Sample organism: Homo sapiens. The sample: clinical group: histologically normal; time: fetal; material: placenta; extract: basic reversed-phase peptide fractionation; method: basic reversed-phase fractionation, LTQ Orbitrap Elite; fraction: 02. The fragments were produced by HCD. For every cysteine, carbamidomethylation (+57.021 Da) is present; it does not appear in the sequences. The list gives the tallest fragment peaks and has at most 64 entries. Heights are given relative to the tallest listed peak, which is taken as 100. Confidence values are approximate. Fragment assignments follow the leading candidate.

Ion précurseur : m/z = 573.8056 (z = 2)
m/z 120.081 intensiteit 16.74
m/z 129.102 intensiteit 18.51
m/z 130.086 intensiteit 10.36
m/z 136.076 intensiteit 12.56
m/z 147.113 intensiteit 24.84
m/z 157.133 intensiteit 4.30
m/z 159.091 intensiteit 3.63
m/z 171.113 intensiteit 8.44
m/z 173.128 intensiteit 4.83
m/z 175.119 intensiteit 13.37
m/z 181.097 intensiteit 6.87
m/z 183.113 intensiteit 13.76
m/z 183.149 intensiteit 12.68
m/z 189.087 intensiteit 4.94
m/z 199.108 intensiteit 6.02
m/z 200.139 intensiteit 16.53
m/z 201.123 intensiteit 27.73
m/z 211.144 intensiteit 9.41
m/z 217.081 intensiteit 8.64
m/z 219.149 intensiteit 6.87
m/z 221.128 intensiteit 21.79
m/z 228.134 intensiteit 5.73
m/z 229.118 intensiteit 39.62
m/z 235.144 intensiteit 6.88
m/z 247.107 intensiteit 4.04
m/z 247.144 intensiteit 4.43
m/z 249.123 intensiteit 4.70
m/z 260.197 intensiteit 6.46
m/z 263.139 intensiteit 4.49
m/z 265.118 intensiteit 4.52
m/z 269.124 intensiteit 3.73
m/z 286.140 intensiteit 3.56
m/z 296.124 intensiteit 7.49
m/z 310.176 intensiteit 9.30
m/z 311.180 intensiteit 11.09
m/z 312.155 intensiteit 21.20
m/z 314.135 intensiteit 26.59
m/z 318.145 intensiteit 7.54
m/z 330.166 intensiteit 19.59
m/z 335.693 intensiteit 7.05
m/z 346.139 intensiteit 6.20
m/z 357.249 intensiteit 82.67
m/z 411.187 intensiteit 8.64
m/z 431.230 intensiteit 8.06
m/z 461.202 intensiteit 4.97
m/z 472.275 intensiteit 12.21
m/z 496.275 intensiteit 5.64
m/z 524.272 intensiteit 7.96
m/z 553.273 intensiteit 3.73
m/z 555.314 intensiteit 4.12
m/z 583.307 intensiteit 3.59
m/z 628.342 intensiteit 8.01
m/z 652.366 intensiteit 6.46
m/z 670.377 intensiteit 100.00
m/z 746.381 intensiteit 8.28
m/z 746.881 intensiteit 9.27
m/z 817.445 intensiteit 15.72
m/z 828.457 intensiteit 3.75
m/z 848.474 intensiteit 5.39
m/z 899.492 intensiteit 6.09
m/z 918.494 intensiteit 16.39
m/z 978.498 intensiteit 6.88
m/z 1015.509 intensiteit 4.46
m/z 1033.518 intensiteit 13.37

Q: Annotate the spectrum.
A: y(1) at 147.113; y(2) at 260.197; y(3) at 357.249; y(4) at 472.275; y(6) at 670.377; y(6)^2 at 335.693; y(7) at 817.445; y(8) at 918.494; y(9) at 1033.518; b(2) at 229.118; b(3) at 330.166; y(1)-H2O at 129.102; y(1)-NH3 at 130.086; y(5)-H2O at 555.314; y(6)-H2O at 652.366; y(9)-H2O at 1015.509; b(3)-H2O at 312.155; a(2) at 201.123; int. PT-CO at 171.113; int. PT-H2O at 181.097; int. PI-CO at 183.149; int. DT-CO at 189.087; int. PT at 199.108; int. PI at 211.144; int. DT at 217.081; int. TF-CO at 221.128; int. TF at 249.123; int. PTD-H2O at 296.124; int. PTD at 314.135; int. PTDP at 411.187; int. DTFP at 461.202; int. PTDPI at 524.272; immonium F at 120.081

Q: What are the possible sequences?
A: IDTFPTDPIK
Reliability: 0.99

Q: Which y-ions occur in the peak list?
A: y1, y2, y3, y4, y6, y7, y8 and y9.

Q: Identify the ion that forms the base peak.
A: For m/z 670.377, the assignment is y(6): the last 6 residues (PTDPIK), charge 1+.

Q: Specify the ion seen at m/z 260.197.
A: For m/z 260.197, the assignment is y(2): the last 2 residues (IK), charge 1+.